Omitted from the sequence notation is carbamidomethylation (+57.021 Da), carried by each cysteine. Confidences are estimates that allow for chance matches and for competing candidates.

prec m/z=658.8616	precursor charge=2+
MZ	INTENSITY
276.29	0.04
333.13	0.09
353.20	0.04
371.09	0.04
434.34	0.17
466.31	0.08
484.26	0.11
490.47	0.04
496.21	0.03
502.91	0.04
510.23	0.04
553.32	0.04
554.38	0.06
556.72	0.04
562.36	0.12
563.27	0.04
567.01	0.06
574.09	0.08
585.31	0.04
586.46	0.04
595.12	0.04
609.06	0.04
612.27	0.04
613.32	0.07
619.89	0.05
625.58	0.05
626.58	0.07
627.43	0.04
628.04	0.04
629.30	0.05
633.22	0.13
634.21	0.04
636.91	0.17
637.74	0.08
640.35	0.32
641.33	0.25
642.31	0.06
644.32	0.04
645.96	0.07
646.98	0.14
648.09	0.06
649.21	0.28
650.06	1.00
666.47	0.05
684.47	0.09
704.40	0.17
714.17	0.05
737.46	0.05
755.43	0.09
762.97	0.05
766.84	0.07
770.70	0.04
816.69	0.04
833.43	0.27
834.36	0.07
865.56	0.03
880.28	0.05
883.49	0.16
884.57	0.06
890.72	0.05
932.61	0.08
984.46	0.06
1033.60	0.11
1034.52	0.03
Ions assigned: y2 (276.29), y3 (333.13), y4 (434.34), y5 (562.36), y6 (633.22), y7 (704.40), y8 (833.43), y9 (932.61), y10 (1033.60), b5 (484.26), b6 (613.32), b7 (684.47), b8 (755.43), b9 (883.49), b10 (984.46), b5-H2O (466.31), b7-H2O (666.47), b8-H2O (737.46), b9-H2O (865.56), p-H2O²⁺ (650.06), y5 13C (563.27), y6 13C (634.21), y8 13C (834.36), b9 13C (884.57), y10 13C (1034.52)
Rank 1: VAITVEAAQTGTR, probability 0.99
PTMs: none
Formula: C55H97N17O20
Monoisotopic mass: 1315.7096 Da
Error: -0.7 ppm
Explained intensity: 53%
Cleavages seen: 9 of 12
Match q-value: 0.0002
Protein match: Phytocyanin domain-containing protein (KP509_32G057400, A0A8T2QV29)
Protein positions: 134-146
Species: Ceratopteris richardii
Order taken from the database: V1-I3, T12-R13

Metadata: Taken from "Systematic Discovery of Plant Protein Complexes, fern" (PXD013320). Species of origin: Ceratopteris richardii. Sample conditions: run type: fraction series; material: frond extract; extract: native extract, size exclusion chromatography. The sample was digested using trypsin. Mass spectrometer used: Orbitrap Fusion. Fragments were measured at unit resolution, so match them within 0.5 m/z.